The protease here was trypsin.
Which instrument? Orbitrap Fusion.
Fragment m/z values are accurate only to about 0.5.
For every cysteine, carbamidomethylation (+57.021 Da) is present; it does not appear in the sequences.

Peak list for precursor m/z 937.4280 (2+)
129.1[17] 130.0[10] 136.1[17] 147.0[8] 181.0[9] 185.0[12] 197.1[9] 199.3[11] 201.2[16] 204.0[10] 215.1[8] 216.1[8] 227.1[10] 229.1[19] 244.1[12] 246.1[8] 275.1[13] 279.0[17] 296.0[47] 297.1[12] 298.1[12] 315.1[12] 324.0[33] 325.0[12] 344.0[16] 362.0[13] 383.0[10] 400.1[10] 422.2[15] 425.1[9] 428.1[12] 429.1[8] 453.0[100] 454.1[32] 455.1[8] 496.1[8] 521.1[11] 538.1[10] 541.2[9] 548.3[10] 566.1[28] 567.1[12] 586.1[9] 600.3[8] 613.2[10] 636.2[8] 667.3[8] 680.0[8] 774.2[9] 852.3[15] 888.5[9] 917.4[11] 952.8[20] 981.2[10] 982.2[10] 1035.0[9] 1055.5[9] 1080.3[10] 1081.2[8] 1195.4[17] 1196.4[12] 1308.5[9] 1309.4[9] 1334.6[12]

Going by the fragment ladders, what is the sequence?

Given a precursor m/z of 937.4280 and a charge of 2+, the neutral mass equals 1872.841 Da.

y series read C-terminus first; origin at water plus a proton (19.018):
y1 147.0: +128.0 = K/Q
y2 204.0: +57.0 = G
y3 275.1: +71.1 = A
y4 422.2: +147.1 = F
y5 521.1: +98.9 = V
y6 636.2: +115.1 = D
y8 852.3: +216.1 = a gap that may be D + T, or E + S (this step gives no order)
y10 1080.3: +228.0 = a gap that may be D + L/I, or E + V, or M + P, or N + N (this step gives no order)
y11 1195.4: +115.1 = D
y12 1308.5: +113.1 = L/I
Between the last y ion and the whole peptide (MH+): 565.3 = a stretch that the mass alone does not identify

Here is the b series, read from the N-terminus and starting from a proton (1.007):
b2 324.0: +323.0 = a gap that may be C(+57.02) + Y, or H + W (this step gives no order)
b3 453.0: +129.0 = E
b4 566.1: +113.1 = L/I

From these steps alone: [gap 323.0]ELLD[gap 228.0][gap 216.1]DVFAG(K/Q). Each L may be isoleucine.

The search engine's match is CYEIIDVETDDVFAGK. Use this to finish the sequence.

Gap 323.0 -> C(cam)Y (323.094)
Gap 228.0 -> VE (228.111)
Gap 216.1 -> TD (216.075)
Total: 1872.845 Da calculated, 1872.841 Da from the precursor.

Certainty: 99%
Peak labels: immonium Y = 136.1 | y1 = 147.0 | y2 = 204.0 | y3 = 275.1 | a2 = 296.0 | b2 = 324.0 | y4 = 422.2 | a3 = 425.1 | b3 = 453.0 | b3+i = 454.1 | y5 = 521.1 | a4 = 538.1 | b4 = 566.1 | b4+i = 567.1 | y6 = 636.2 | y8 = 852.3 | y10 = 1080.3 | y10+i = 1081.2 | y11 = 1195.4 | y11+i = 1196.4 | y12 = 1308.5 | y12+i = 1309.4